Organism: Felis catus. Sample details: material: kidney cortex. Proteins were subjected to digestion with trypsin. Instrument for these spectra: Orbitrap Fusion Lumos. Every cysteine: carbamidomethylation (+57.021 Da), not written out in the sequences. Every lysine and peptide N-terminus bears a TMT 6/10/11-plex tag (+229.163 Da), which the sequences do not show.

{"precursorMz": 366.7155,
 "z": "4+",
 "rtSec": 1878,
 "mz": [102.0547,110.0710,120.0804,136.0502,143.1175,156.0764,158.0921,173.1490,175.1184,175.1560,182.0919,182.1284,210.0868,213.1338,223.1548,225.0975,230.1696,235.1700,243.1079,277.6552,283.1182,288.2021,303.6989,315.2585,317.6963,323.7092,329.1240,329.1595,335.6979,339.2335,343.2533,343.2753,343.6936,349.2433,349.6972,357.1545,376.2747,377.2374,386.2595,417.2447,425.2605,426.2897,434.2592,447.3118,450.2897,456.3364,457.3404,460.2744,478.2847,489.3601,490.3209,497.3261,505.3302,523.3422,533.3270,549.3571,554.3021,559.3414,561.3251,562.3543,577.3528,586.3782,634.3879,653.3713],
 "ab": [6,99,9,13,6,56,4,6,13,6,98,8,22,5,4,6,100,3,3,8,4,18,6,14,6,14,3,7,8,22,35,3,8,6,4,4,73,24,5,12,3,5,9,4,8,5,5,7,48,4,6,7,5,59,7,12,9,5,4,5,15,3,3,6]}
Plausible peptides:
- IM(+15.99)AHLVHELR, probability 99%
Mods: oxidation on M2
Chemical formula: C62[13C]4H111N18[15N]O16S
Theoretical neutral mass: 1462.8281 Da
Error: +3.2 ppm
Intensity explained: 36%
Bond coverage: 8 of 9
Order taken from the database: M2-A3
Fragment matches: [(102.0547, "imm. E"), (110.0710, "imm. H"), (158.0921, "y1-NH3"), (175.1184, "y1"), (230.1696, "intact tag"), (277.6552, "y4 2+"), (288.2021, "y2"), (315.2585, "a1"), (343.2533, "b1"), (349.6972, "b4 2+"), (417.2447, "y3"), (426.2897, "b2-CH4SO"), (497.3261, "b3-CH4SO"), (533.3270, "a3"), (554.3021, "y4"), (561.3251, "b3"), (634.3879, "b4-CH4SO"), (653.3713, "y5")]